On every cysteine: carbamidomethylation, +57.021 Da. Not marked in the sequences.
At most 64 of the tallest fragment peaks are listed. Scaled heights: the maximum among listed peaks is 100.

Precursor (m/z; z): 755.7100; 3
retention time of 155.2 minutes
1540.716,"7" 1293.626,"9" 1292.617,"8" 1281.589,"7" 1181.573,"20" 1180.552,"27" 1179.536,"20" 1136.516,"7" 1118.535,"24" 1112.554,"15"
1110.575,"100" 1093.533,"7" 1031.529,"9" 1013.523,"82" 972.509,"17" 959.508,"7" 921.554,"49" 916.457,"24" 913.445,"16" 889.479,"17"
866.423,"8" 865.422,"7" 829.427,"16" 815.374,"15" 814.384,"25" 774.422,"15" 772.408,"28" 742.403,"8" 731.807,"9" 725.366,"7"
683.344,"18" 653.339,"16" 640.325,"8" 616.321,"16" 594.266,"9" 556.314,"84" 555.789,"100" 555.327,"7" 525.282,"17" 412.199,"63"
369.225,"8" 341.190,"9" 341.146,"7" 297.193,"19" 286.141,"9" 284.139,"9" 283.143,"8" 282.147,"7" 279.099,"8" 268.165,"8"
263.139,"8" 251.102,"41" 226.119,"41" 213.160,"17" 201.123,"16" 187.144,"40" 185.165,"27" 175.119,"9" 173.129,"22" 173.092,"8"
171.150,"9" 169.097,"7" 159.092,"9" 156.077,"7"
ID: EAPWQIQETAPPSSWPQVGR selected as M+1
Estimated confidence: probable
PTMs: none; Molecular formula: C102H150N28O31; Calculated mass: 2263.1022 Da; Share of listed intensity explained: 43%; Protein: Multidrug resistance-associated protein 1 (ABCC1, P33527); Residues: 1273-1292; Species: Homo sapiens; Neutral mass: 2264.108 Da (M+1 peak)
Assignments:
mz,ion
159.092,Imm-W
173.092,a2
175.119,y1
282.147,internal PPS
412.199,internal PWQ
525.282,internal PWQI
555.789,y10^2
556.314,y5
594.266,b5-18
653.339,internal PWQIQ
725.366,b6
742.403,y6
829.427,y7
916.457,y8
1013.523,y9
1093.533,y10-17
1110.575,y10

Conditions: Taxonomy: Homo sapiens. enzyme=trypsin. Tandem mass spectra were obtained by HCD.